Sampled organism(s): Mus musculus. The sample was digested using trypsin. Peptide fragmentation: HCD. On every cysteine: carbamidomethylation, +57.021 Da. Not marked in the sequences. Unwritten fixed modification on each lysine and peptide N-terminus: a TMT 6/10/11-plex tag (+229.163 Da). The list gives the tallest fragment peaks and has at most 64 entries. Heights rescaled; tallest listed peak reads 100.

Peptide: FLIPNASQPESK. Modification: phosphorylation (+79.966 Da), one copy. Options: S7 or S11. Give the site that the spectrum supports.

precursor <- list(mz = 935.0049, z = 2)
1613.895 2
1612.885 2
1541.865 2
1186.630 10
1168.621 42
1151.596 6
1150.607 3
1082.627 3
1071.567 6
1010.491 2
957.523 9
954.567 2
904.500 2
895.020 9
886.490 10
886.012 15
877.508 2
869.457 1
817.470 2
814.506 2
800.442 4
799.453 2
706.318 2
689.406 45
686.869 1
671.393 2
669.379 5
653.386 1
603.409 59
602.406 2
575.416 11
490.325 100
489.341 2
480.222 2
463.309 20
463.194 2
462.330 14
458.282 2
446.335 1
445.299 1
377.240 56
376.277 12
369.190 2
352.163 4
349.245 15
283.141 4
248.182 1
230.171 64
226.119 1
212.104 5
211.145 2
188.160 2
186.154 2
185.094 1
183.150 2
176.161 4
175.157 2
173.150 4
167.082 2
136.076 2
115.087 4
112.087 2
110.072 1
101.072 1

The peptide is FLIPNAS[+79.9663]QPESK; the site is S7. On the basis of y2 at 463.309, y4 at 689.406 and y5 at 817.470, the site that fits is S7, not S11.

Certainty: confident, 99%
Annotated peaks: y1 376.277, y2 463.309, y4 689.406, y5 817.470, b1 377.240, b2 490.325, b3 603.409, b5 814.506, y2-H2O 445.299, y4-H2O 671.393, y5-H2O 799.453, y5-NH3 800.442, y6-H3PO4 886.490, y7-H3PO4 957.523, y8-H3PO4 1071.567, y9-H3PO4 1168.621, b7-H3PO4 954.567, b8-H3PO4 1082.627, a1 349.245, a2 462.330, a3 575.416, p-H3PO4^2 886.012, int IP-CO 183.150, int IP 211.145, int PN 212.104, int QP 226.119, int PNA 283.141, Q immonium 101.072, cleaved tag 230.171